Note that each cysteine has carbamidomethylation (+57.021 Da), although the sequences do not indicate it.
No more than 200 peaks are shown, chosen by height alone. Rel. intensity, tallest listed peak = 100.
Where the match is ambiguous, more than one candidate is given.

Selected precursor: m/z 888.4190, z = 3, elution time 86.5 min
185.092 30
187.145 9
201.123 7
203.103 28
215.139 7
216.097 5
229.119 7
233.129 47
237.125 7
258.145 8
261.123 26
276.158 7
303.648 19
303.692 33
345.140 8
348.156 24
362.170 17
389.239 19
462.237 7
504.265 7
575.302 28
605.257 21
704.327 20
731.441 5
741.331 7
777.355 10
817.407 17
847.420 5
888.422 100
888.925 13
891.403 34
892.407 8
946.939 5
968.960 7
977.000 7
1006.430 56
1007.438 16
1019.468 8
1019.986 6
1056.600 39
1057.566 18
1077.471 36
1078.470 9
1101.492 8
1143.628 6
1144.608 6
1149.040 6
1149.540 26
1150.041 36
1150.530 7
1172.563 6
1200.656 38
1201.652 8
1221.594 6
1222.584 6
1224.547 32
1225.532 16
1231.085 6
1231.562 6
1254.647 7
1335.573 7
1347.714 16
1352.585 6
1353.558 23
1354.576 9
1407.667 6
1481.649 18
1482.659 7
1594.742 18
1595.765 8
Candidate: TTYPYTNEVLKEFAN(+0.98)NSDADLEK (prob. 0.95)
Mods: deamidation on N15; Chemical formula: C117H175N27O44; Monoisotopic mass: 2662.2286 Da; Matched intensity: 59%; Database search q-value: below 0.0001; Source protein: NAD-dependent succinate-semialdehyde dehydrogenase (IGS65_007430, A0AAX1K196); Location: 5-27; Species: Streptococcus mutans; Order taken from the database: P4-Y5, N7-E8, S17-D18, E22-K23
Matched peaks: 1006.43 y9, 233.13 internal YP-CO, 1077.47 y10, 1150.04 y20++ iso1, 891.40 y8, 1224.55 y11, 185.09 b2-H2O, 203.10 b2, 575.30 y5, 1149.54 y20++, 261.12 internal YP, 348.16 b3-H2O, 1353.56 y12, 605.26 internal PYTNE, 704.33 internal PYTNEV, 389.24 y3, 1481.65 y13, 1594.74 y14, 362.17 internal TYP, 1007.44 y9 iso1, 777.36 y7, 1078.47 y10 iso1, 892.41 y8 iso1, 258.15 y2-H2O, 1019.47 y18++, 345.14 internal TNE, 968.96 y17++, 1482.66 y13 iso1, 201.12 internal EV-CO, 229.12 internal EV, 1335.57 y12-H2O, 741.33 y13++, 504.27 y4, 276.16 y2, 1231.09 y21++, 847.42 y15++, 216.10 internal TN

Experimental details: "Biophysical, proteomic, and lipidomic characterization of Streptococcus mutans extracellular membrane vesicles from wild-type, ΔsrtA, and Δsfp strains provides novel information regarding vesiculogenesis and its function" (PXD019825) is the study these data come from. Source species: Streptococcus mutans serotype C. The sample: material: cytoplasmic membrane; medium: Terleckyj defined medium; genotype: wild type. Proteins were cut into peptides with trypsin. Source instrument: Q Exactive HF.